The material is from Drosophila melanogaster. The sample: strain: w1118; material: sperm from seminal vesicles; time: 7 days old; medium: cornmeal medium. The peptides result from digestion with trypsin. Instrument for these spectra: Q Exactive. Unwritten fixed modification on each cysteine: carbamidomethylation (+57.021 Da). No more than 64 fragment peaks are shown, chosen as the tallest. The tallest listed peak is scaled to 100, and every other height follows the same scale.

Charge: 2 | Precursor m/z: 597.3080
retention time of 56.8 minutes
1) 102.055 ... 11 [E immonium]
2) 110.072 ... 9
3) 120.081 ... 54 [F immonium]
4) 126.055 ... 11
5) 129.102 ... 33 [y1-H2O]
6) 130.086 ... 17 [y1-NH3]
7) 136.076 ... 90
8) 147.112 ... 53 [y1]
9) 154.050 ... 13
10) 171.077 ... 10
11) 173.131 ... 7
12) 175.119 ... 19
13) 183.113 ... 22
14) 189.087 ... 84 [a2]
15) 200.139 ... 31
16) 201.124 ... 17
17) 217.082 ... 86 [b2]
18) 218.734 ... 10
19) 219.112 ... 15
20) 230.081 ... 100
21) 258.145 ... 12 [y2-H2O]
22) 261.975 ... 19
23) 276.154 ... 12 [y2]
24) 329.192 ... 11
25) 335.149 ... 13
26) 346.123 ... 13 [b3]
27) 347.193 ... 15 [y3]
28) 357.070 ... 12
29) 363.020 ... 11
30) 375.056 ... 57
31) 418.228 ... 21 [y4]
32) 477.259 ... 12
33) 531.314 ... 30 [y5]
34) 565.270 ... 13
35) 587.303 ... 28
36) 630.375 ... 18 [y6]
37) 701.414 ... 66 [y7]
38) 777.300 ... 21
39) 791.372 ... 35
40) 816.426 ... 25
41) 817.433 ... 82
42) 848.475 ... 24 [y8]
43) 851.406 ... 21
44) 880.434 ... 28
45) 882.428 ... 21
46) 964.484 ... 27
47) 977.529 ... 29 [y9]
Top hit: SEEFAVIAAEK [99%]
PTMs: none
Chemical formula: C53H84N12O19
Mass error: +3.2 ppm
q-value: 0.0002
Protein: Megalin, isoform A (mgl, A8JTM7)
Residues: 4228-4238
Species: Drosophila melanogaster
Measured neutral mass: 1192.601 Da
Stretches of unproven order: S1-E2